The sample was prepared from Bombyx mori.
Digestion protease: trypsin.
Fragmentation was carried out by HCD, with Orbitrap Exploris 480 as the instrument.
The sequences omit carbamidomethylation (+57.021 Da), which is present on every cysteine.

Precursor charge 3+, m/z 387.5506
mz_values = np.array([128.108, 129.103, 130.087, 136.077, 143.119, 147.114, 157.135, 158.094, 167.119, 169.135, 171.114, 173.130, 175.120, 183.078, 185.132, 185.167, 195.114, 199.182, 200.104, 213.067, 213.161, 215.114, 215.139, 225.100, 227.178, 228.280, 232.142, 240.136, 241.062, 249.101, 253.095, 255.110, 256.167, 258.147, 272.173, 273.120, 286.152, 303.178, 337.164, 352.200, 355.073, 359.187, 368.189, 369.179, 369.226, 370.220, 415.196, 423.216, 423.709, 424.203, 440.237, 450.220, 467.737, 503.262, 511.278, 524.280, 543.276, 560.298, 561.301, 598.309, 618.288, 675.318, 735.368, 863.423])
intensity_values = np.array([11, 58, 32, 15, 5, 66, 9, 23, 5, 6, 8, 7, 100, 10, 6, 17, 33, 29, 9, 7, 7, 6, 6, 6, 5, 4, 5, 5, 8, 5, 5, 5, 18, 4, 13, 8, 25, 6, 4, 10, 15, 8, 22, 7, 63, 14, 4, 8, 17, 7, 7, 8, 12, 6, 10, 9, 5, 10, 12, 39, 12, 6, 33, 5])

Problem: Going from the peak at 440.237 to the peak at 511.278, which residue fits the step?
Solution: gap=71.041; residue=alanine (A); residue mass=71.037

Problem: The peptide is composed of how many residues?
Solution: Peptide length = 10 residues.

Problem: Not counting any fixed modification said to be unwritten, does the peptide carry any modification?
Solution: Nope.

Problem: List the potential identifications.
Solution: LLAQHSAHQR
Assignment confidence: 99%

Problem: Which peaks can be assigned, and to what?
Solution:
158.094  y1-NH3
175.120  y1
199.182  a2
227.178  b2
286.152  y2-NH3
303.178  y2
337.164  int. AQH
352.200  b7-H2O²⁺
359.187  y6-H2O²⁺
368.189  y6²⁺
423.216  y3-NH3
423.709  y7-NH3²⁺
440.237  y3
467.737  y8²⁺
511.278  y4
524.280  y9²⁺
598.309  y5
735.368  y6
863.423  y7

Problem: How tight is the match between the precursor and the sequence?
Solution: Calculation gives m/z 387.5476, hence an error of +7.7 ppm.